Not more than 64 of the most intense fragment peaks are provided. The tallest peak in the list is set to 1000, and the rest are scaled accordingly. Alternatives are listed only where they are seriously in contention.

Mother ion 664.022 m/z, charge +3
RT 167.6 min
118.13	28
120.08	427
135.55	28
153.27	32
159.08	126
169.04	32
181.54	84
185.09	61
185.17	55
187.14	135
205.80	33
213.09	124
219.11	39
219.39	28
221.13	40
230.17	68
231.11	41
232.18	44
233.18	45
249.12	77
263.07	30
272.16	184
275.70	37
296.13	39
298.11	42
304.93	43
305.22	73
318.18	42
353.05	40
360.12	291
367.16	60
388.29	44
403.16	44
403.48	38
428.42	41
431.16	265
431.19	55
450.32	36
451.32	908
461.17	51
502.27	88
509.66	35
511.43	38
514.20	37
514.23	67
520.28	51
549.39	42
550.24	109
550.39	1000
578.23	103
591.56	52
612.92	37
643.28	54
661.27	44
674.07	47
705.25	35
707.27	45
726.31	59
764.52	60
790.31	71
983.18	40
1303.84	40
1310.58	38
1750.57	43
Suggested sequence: TGLFTPDM(+15.99)AFETIVK(+304.21), likely
Neutral mass: 1989.044 Da
Ions assigned: 451.32 -> y1; 550.39 -> y2; 275.70 -> y2(2+); 764.52 -> y4; 159.08 -> b2; 272.16 -> b3; 520.28 -> b5; 502.27 -> b5-18; 185.09 -> internal PD-28; 213.09 -> internal PD; 219.11 -> internal AF; 221.13 -> internal FT-28; 231.11 -> internal FT-18; 249.12 -> internal FT; 263.07 -> internal DM(+15.99); 318.18 -> internal GLF; 360.12 -> internal PDM(+15.99); 431.16 -> internal PDM(+15.99)A; 461.17 -> internal TPDM(+15.99); 578.23 -> internal PDM(+15.99)AF; 707.27 -> internal PDM(+15.99)AFE; 120.08 -> Imm-F; 305.22 -> tag ion

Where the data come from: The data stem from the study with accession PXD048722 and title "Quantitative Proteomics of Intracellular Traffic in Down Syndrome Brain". The specimen is from Mus musculus. Sample details: strain: Ts65Dn x B6C3F1 offspring; material: cerebral cortex synaptic fraction; extract: Triton-insoluble synaptic fraction. Peptides were generated by digestion with trypsin. MS instrument: Orbitrap Fusion.